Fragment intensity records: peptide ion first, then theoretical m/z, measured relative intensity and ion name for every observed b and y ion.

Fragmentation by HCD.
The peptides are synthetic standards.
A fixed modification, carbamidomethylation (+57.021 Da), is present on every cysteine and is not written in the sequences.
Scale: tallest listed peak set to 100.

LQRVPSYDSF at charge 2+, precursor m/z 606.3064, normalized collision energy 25
166.086	49% "y1+"
242.150	9% "b2+"
253.118	72% "y2+"
297.690	2% "b5++"
341.206	2% "b6++"
368.145	9% "y3+"
398.251	18% "b3+"
422.737	4% "b7++"
480.251	48% "b8++"
497.319	77% "b4+"
523.767	58% "b9++"
531.209	4% "y4+"
549.764	1% "y9++"
594.372	8% "b5+"
618.241	2% "y5+"
681.404	23% "b6+"
715.293	48% "y6+"
844.468	49% "b7+"
959.495	100% "b8+"
970.463	23% "y8+"
1046.526	45% "b9+"
1098.521	6% "y9+"

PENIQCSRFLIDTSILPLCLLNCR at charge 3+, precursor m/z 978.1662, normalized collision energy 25
175.119	1% "y1+"
227.103	3% "b2+"
335.150	2% "y2+"
341.146	4% "b3+"
418.199	1% "y6++"
449.193	6% "y3+"
454.230	4% "b4+"
493.230	1% "b8++"
523.268	30% "y8++"
562.277	4% "y4+"
566.764	3% "b9++"
579.810	14% "y9++"
582.288	3% "b5+"
623.306	9% "b10++"
675.361	4% "y5+"
679.848	11% "b11++"
737.361	14% "b12++"
742.319	1% "b6+"
787.885	10% "b13++"
831.401	24% "b14++"
835.391	8% "y6+"
844.447	1% "y14++"
887.943	16% "b15++"
944.485	26% "b16++"
948.475	4% "y7+"
985.452	1% "b8+"
993.012	2% "b17++"
1045.528	100% "y8+"
1049.554	1% "b18++"
1132.520	2% "b9+"
1158.612	21% "y9+"
1176.105	1% "y19++"
1186.111	1% "b20++"
1240.135	3% "y20++"
1245.604	4% "b10+"
1271.696	4% "y10+"
1296.677	1% "y21++"
1353.698	2% "y22++"
1358.688	6% "b11+"
1358.728	6% "y11+"
1459.776	2% "y12+"
1473.715	2% "b12+"
1574.803	3% "y13+"
1661.795	1% "b14+"
1687.887	1% "y14+"
1774.879	2% "b15+"
1887.963	3% "b16+"

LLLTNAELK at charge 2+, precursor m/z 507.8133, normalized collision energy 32
147.113	14% "y1+"
227.175	51% "b2+"
260.197	8% "y2+"
340.259	2% "b3+"
389.239	5% "y3+"
394.729	2% "y7++"
460.277	6% "y4+"
555.350	2% "b5+"
574.320	15% "y5+"
675.367	45% "y6+"
788.451	100% "y7+"
901.535	18% "y8+"